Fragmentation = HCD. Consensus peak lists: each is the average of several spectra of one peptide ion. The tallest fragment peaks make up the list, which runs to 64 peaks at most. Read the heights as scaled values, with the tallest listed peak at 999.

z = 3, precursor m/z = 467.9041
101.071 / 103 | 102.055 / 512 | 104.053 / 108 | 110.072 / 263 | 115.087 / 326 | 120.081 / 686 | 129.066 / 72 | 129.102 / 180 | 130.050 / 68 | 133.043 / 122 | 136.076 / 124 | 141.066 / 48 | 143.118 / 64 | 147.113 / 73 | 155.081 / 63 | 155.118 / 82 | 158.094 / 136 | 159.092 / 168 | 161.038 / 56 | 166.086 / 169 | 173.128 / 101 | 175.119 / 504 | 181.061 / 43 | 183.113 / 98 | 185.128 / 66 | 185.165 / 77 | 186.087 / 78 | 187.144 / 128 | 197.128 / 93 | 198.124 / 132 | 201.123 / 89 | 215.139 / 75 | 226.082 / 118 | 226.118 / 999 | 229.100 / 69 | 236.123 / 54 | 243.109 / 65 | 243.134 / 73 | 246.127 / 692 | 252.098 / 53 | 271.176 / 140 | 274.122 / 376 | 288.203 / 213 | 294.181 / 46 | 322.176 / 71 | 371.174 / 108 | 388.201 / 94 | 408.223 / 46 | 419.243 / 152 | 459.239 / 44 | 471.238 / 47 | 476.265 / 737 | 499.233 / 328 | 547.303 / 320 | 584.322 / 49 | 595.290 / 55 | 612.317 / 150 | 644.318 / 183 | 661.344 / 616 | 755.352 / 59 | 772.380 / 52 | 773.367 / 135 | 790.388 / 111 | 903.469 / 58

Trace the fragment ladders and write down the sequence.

The precursor ion at m/z 467.9041 carries charge 3+, so its neutral mass is 1400.690 Da.

y-ion series, C-terminus onward, starting at 19.018 (water plus a proton):
y1 175.119: +156.101 = R
y2 288.203: +113.084 = L/I
y3 419.243: +131.040 = M
y4 476.265: +57.022 = G
y5 547.303: +71.038 = A
y6 661.344: +114.041 = N
y7 790.388: +129.044 = E
y8 903.469: +113.081 = L/I
The gap from the last y ion to the whole peptide (MH+) is 498.23, which corresponds to an unread stretch

Here is the b series, read from the N-terminus and starting from a proton (1.007):
b2 274.122: +273.115 = a gap consistent with S + W
b3 371.174: +97.052 = P
b4 499.233: +128.059 = Q
b5 612.317: +113.084 = L/I

Reading, N- to C-terminus: [273.115 Da]PQLENAGMLR (unresolved stretches are given as masses). L stands for leucine or isoleucine, which have the same mass.

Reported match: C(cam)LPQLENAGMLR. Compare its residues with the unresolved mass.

273.115 = C(cam)L (calculated 273.115)
The peptide's calculated mass is 1400.690 Da.

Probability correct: 0.99
Fragment assignments:
| m/z | ion |
|---|---|
| 175.12 | y1 |
| 288.20 | y2 |
| 419.24 | y3 |
| 476.27 | y4 |
| 547.30 | y5 |
| 661.34 | y6 |
| 790.39 | y7 |
| 903.47 | y8 |
| 274.12 | b2 |
| 371.17 | b3 |
| 499.23 | b4 |
| 612.32 | b5 |
| 158.09 | y1-NH3 |
| 271.18 | y2-NH3 |
| 459.24 | y4-NH3 |
| 644.32 | y6-NH3 |
| 772.38 | y7-H2O |
| 773.37 | y7-NH3 |
| 595.29 | b5-NH3 |
| 133.04 | a1 |
| 246.13 | a2 |
| 471.24 | a4 |
| 584.32 | a5 |
| 129.07 | internal AG |
| 186.09 | internal NA |
| 198.12 | internal PQ-CO |
| 215.14 | internal LE-CO |
| 226.12 | internal PQ |
| 243.11 | internal NAG |
| 243.13 | internal LE |
| 101.07 | Imm-Q |
| 102.06 | Imm-E |
| 104.05 | Imm-M |